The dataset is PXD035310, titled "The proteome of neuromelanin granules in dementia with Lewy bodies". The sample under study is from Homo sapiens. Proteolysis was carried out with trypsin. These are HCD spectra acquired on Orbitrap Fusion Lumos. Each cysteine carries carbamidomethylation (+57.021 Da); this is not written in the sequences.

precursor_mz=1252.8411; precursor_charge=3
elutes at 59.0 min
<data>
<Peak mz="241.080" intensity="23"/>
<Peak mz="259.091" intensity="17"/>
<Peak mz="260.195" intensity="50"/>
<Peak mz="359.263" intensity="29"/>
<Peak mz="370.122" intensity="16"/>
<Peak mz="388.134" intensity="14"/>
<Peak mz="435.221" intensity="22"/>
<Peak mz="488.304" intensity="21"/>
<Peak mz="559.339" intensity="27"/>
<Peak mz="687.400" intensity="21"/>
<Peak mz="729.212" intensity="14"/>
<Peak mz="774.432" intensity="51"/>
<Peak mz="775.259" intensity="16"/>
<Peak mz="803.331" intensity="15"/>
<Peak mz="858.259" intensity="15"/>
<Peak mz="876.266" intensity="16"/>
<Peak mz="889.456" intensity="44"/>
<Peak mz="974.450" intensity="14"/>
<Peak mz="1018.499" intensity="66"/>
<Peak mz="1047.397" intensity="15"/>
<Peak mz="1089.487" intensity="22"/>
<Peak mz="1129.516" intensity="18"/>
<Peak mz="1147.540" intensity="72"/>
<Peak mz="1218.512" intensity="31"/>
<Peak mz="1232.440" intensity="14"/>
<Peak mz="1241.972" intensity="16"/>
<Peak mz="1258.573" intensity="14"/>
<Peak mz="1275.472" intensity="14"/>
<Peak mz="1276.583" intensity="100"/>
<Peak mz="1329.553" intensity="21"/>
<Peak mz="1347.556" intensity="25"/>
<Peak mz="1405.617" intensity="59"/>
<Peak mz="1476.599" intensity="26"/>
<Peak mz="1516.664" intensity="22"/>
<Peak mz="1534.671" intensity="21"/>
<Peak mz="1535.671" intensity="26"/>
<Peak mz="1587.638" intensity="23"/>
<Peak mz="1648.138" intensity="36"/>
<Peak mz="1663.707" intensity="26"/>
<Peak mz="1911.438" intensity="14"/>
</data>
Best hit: ELGYPREEDEEEEEDDEEEEEEEDSQAEVLK
Match probability: 99%
Modifications: none | Molecular formula: C152H226N36O75 | Calculated mass: 3755.4977 Da | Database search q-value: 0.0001 | Protein match: Protein phosphatase 1 regulatory subunit 1B (PPP1R1B, Q9UD71) | Observed mass: 3755.501 Da | Residues whose order the peaks leave open: E1-E8, E14-E17, L30-K31
Fragment ions: 260.195 = y2; 359.263 = y3; 488.304 = y4; 559.339 = y5; 687.400 = y6; 774.432 = y7; 889.456 = y8; 1018.499 = y9; 1147.540 = y10; 1276.583 = y11; 1405.617 = y12; 1534.671 = y13; 1663.707 = y14; 974.450 = b8; 1089.487 = b9; 1218.512 = b10; 1347.556 = b11; 1476.599 = b12; 803.331 = b13^2; 1047.397 = b17^2; 1258.573 = y11-18; 1516.664 = y13-18; 1329.553 = b11-18; 1587.638 = b13-18; 1232.440 = b20-17^2; 241.080 = internal EE-18; 259.091 = internal EE; 370.122 = internal EEE-18; 388.134 = internal EEE; 1535.671 = y13 13C